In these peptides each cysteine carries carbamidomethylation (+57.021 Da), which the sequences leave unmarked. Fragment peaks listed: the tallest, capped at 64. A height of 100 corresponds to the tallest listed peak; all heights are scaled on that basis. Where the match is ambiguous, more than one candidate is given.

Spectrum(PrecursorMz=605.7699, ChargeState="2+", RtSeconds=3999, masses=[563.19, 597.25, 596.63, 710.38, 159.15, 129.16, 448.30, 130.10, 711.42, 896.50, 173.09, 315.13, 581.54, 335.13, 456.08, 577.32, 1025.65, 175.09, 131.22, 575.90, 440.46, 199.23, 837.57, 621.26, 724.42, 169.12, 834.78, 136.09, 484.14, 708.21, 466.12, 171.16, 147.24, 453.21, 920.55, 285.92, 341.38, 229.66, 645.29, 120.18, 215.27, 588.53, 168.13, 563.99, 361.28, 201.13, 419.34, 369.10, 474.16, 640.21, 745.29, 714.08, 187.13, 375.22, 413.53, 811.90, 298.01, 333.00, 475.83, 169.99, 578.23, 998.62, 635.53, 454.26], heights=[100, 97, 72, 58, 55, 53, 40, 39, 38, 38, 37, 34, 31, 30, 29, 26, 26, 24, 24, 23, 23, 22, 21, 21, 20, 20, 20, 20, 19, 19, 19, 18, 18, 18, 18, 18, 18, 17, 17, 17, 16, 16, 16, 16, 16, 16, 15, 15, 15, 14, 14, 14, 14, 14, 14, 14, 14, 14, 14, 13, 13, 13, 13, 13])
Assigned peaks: 175.09: y1, 335.13: y2, 448.30: y3, 563.19: y4, 710.38: y5, 896.50: y6, 315.13: b3, 168.13: b2-18, 169.12: b2-17, 484.14: b4-17, 745.29: b6-18, 597.25: parent-18^2, 120.18: imm F, 159.15: imm W
Possible sequences:
* QGEWFDLCR 0.99
Formula: C53H75N15O16S | Monoisotopic mass: 1209.5237 Da | Precursor mass error: +1.3 ppm | Share of listed intensity explained: 35% | Cleavages seen: 6 of 8 | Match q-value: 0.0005 | Source protein: Threonine--tRNA ligase (thrS, A0A2N9AS65) | Residues: 174-182 | Organism: Methylorubrum extorquens | Measured neutral mass: 1209.525 Da | Residues whose order the peaks leave open: Q1-E3

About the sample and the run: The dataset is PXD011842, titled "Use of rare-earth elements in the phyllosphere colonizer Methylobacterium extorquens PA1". The analysed material came from Methylorubrum extorquens PA1. Sample details: strain: PA1; material: bacterial cells. Protease: trypsin. The fragmentation method was HCD, and the measurements were made on Orbitrap Fusion. MS2 resolution: low (0.5 m/z tolerance).